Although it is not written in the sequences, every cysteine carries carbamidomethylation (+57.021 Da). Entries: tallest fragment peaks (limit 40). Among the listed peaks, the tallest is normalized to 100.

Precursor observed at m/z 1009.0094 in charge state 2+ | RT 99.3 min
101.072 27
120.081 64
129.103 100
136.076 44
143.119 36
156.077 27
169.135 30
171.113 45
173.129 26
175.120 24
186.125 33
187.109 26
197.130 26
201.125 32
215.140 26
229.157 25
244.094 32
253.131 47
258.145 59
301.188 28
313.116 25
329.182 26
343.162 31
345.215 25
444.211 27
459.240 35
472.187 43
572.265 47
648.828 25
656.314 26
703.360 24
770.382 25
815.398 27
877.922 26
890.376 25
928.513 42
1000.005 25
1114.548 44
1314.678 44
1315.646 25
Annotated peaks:
y8	703.360
b2	186.125
b4	459.240
b7	815.398
b10	1114.548
b12	1314.678
b12-H2O++	648.828
b15-H2O++	770.382
b18-H2O++	877.922
p-H2O++	1000.005
int GAD	244.094
int TVG	258.145
int ATVG	329.182
int VGAD	343.162
int PVCD	472.187
int PVCDLA	656.314
Sequence: GKICPVCDLATVGADASGLL
Probability: 0.75
Observed mass: 2016.004 Da

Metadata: The sample derives from Marchantia polymorpha. The protease here was trypsin. Data were collected with HCD fragmentation on Q Exactive.